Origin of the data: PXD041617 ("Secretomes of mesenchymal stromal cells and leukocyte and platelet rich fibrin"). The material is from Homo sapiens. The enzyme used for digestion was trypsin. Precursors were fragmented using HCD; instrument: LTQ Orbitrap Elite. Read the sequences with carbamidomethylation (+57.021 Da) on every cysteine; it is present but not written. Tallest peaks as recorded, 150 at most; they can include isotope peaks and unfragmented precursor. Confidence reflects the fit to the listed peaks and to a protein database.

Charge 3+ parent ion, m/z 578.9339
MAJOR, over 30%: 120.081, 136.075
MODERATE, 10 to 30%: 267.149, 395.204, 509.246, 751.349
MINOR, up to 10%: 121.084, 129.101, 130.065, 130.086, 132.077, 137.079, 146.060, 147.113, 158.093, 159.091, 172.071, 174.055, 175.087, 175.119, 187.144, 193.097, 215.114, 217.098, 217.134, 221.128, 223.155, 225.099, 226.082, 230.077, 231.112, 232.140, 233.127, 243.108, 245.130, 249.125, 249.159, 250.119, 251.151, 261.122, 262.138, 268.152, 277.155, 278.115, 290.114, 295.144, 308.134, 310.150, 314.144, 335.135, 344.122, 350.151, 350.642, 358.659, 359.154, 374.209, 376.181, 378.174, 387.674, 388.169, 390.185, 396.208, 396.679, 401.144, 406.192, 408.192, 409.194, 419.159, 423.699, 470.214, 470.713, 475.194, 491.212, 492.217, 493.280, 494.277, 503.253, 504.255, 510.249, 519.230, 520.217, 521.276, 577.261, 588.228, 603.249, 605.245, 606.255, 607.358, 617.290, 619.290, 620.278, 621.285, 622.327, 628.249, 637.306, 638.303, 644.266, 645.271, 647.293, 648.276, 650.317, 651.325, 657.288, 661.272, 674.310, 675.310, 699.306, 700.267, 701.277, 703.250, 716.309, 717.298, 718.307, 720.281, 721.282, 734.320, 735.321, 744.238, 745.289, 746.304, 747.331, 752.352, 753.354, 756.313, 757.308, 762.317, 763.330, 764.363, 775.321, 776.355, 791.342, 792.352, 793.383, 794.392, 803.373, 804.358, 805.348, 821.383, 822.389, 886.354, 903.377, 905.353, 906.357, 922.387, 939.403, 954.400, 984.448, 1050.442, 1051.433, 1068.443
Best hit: FPYLENGYNQNYGR (99%)
Modifications: none
Calculated monoisotopic mass: 1733.7798 Da
Share of listed intensity explained: 69%
Bonds covered: 12 of 13
Precursor neutral mass: 1733.780 Da
Termini: one end was not made by the enzyme
Residues whose order the peaks leave open: F1-P2
Ions assigned: y1 = 175.119; y2 = 232.140; y3 = 395.204; y4 = 509.246; y5 = 637.306; y6 = 751.349; y6(2+) = 376.181; b2 = 245.130; b3 = 408.192; b4 = 521.276; b5 = 650.317; b6 = 764.363; b7 = 821.383; b8 = 984.448; y1-NH3 = 158.093; y2-NH3 = 215.114; y3-NH3 = 378.174; y4-NH3 = 492.217; y5-NH3 = 620.278; y6-NH3 = 734.320; y8-NH3 = 954.400; y9-NH3 = 1068.443; b3-H2O = 390.185; b6-NH3 = 747.331; b7-H2O = 803.373; b7-NH3 = 804.358; a2 = 217.134; a4 = 493.280; a5 = 622.327; a7 = 793.383; int(NG) = 172.071; int(PY-CO) = 233.127; int(NQ) = 243.108; int(YL-CO) = 249.159; int(YN-CO) = 250.119; int(PY) = 261.122; int(YL) = 277.155; int(YN) = 278.115; int(NGY) = 335.135; int(PYL) = 374.209; int(PYLE) = 503.253; int(YNQN) = 520.217; int(PYLEN) = 617.290; imm. F = 120.081; imm. Y = 136.075; imm. F M+1 = 121.084; imm. Y M+1 = 137.079; y3 M+1 = 396.208; b3 M+1 = 409.194; int(PYLE) M+1 = 504.255; y4 M+1 = 510.249; y5-NH3 M+1 = 621.285; y5 M+1 = 638.303; b5 M+1 = 651.325; y6-NH3 M+1 = 735.321; y6 M+1 = 752.352; y6 M+2 = 753.354; a7 M+1 = 794.392; b7 M+1 = 822.389